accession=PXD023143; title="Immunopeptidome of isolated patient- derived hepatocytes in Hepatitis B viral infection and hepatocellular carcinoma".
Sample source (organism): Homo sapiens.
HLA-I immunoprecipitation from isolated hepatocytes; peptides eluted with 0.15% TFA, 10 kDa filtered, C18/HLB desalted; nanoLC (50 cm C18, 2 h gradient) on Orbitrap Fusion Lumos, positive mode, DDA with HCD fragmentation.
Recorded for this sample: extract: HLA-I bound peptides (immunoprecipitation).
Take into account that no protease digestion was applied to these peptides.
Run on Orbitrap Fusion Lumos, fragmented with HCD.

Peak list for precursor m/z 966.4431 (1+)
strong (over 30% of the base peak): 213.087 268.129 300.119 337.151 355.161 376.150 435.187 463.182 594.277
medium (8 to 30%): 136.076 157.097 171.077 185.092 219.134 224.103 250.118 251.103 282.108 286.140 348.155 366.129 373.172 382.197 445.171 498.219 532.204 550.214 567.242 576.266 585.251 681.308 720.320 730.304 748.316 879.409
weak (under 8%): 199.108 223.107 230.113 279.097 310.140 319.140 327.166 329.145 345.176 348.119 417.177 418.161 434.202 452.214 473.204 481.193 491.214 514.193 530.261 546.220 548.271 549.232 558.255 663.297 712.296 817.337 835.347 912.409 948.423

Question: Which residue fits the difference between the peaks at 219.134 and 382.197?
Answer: The gap amounts to 163.063; the matching residue is tyrosine (Y) at residue mass 163.063.

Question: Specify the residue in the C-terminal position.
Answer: L/I (leucine or isoleucine).

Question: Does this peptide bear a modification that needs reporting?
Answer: No reportable modification.

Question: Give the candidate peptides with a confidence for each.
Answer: SPTSPDYSL - confident, 99%

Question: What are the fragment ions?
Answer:
* 136.08 = immonium Y
* 157.10 = a2
* 185.09 = b2
* 219.13 = y2
* 282.11 = SPD-H2O internal
* 286.14 = b3
* 300.12 = SPD internal
* 345.18 = a4
* 348.12 = DYS-H2O internal
* 355.16 = b4-H2O
* 366.13 = DYS internal
* 373.17 = b4
* 376.15 = PDY internal
* 382.20 = y3
* 452.21 = b5-H2O
* 463.18 = SPDY internal
* 498.22 = PTSPD internal
* 567.24 = b6-H2O
* 576.27 = y5-H2O
* 585.25 = b6
* 594.28 = y5
* 663.30 = y6-H2O
* 681.31 = y6
* 720.32 = a7
* 730.30 = b7-H2O
* 748.32 = b7
* 817.34 = b8-H2O
* 835.35 = b8
* 879.41 = y8
* 948.42 = precursor-H2O

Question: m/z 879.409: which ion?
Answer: The identity of the m/z 879.409 peak is y8: the last 8 residues (PTSPDYSL), charge 1+.